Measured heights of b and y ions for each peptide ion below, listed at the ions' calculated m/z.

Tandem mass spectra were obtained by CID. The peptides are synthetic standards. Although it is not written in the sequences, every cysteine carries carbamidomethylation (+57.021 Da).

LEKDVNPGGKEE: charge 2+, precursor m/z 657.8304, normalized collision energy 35
243.134|39 "b2"
277.103|16 "y2"
308.650|2 "y6++"
350.187|1 "b6++"
371.229|28 "b3"
398.714|2 "b7++"
405.198|37 "y3"
415.206|1 "y8++"
427.224|3 "b8++"
462.219|61 "y4"
472.720|15 "y9++"
486.256|161 "b4"
519.241|92 "y5"
536.767|723 "y10++"
584.304|416 "b11++"
585.324|250 "b5"
601.288|72 "y11++"
616.294|999 "y6"
699.367|408 "b6"
730.337|346 "y7"
796.420|74 "b7"
829.405|196 "y8"
853.441|50 "b8"
910.463|63 "b9"
944.432|306 "y9"
1038.558|140 "b10"
1072.527|157 "y10"
1167.600|7 "b11"
1201.570|8 "y11"

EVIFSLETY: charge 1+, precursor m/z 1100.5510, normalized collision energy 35
342.202|20 "b3"
412.171|9 "y3"
489.271|45 "b4"
525.255|17 "y4"
576.303|121 "b5"
612.288|74 "y5"
689.387|321 "b6"
759.356|242 "y6"
818.429|745 "b7"
872.440|148 "y7"
919.477|999 "b8"
971.508|1 "y8"

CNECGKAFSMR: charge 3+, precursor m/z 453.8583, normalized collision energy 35
175.119|96 "y1"
197.099|39 "y3++"
270.634|96 "y4++"
275.081|100 "b2"
306.152|88 "y5++"
306.159|88 "y2"
370.200|101 "y6++"
375.139|96 "b6++"
393.191|528 "y3"
398.710|240 "y7++"
404.123|148 "b3"
410.657|198 "b7++"
478.726|371 "y8++"
484.192|56 "b8++"
527.708|32 "b9++"
540.260|423 "y4"
543.247|999 "y9++"
593.228|110 "b10++"
600.268|925 "y10++"
611.297|381 "y5"
621.176|77 "b5"
739.392|16 "y6"
749.271|45 "b6"
796.413|16 "y7"
820.308|21 "b7"
956.444|5 "y8"
1054.408|1 "b9"

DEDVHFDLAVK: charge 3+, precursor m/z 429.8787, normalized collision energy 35
123.594|1 "y2++"
147.113|14 "y1"
159.113|2 "y3++"
215.655|7 "y4++"
245.077|105 "b2"
246.181|34 "y2"
273.168|2 "y5++"
298.619|14 "b5++"
317.218|36 "y3"
346.703|10 "y6++"
360.104|34 "b3"
372.153|15 "b6++"
415.232|129 "y7++"
430.302|2 "y4"
459.172|9 "b4"
464.766|226 "y8++"
486.209|30 "b8++"
522.280|999 "y9++"
545.329|26 "y5"
571.262|8 "b10++"
586.801|23 "y10++"
596.231|5 "b5"
692.398|29 "y6"
743.299|2 "b6"
829.457|2 "y7"
858.326|1 "b7"
928.525|1 "y8"
1042.448|4 "b9"
1043.552|2 "y9"

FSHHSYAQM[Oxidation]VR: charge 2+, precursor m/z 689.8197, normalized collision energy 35
274.187|8 "y2"
372.167|178 "b3"
392.195|7 "y6++"
421.223|34 "y3"
435.711|8 "y7++"
479.712|6 "b8++"
504.240|208 "y8++"
509.226|246 "b4"
549.281|107 "y4"
553.230|61 "b9++"
572.769|999 "y9++"
596.258|127 "b5"
616.285|166 "y10++"
620.318|189 "y5"
759.321|41 "b6"
783.382|287 "y6"
830.358|66 "b7"
870.414|799 "y7"
958.417|41 "b8"
1007.473|667 "y8"
1105.452|21 "b9"
1204.520|62 "b10"

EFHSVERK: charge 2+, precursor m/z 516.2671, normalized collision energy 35
147.113|36 "y1"
251.108|17 "b4++"
266.166|15 "y4++"
277.118|21 "b2"
303.214|382 "y2"
365.164|28 "b6++"
378.212|999 "y6++"
414.177|277 "b3"
432.257|176 "y3"
443.214|612 "b7++"
451.746|413 "y7++"
501.209|290 "b4"
531.325|192 "y4"
600.278|141 "b5"
618.357|695 "y5"
729.320|242 "b6"
755.416|141 "y6"
885.421|656 "b7"
902.484|47 "y7"

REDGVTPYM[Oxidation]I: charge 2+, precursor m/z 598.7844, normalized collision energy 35
279.137|69 "y2"
279.138|69 "b5++"
286.151|4 "b2"
378.188|2 "b7++"
401.178|15 "b3"
442.201|19 "y3"
458.199|3 "b4"
459.719|30 "b8++"
533.237|698 "b9++"
539.253|971 "y4"
557.268|365 "b5"
640.301|381 "y5"
658.315|999 "b6"
739.370|3 "y6"
755.368|4 "b7"
796.391|8 "y7"
911.418|7 "y8"
918.432|139 "b8"
1040.460|1 "y9"
1065.467|37 "b9"

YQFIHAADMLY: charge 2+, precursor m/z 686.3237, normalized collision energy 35
292.129|124 "b2"
295.165|199 "y2"
345.174|3 "b5++"
416.211|1 "b7++"
426.206|35 "y3"
439.198|42 "b3"
467.229|3 "y8++"
473.725|50 "b8++"
539.245|557 "b9++"
541.233|44 "y4"
552.282|25 "b4"
595.787|999 "b10++"
604.792|18 "y10++"
612.270|19 "y5"
689.341|9 "b5"
760.378|40 "b6"
820.366|69 "y7"
831.415|132 "b7"
933.450|46 "y8"
946.442|154 "b8"
1077.482|680 "b9"
1080.518|180 "y9"
1190.566|221 "b10"
1208.577|5 "y10"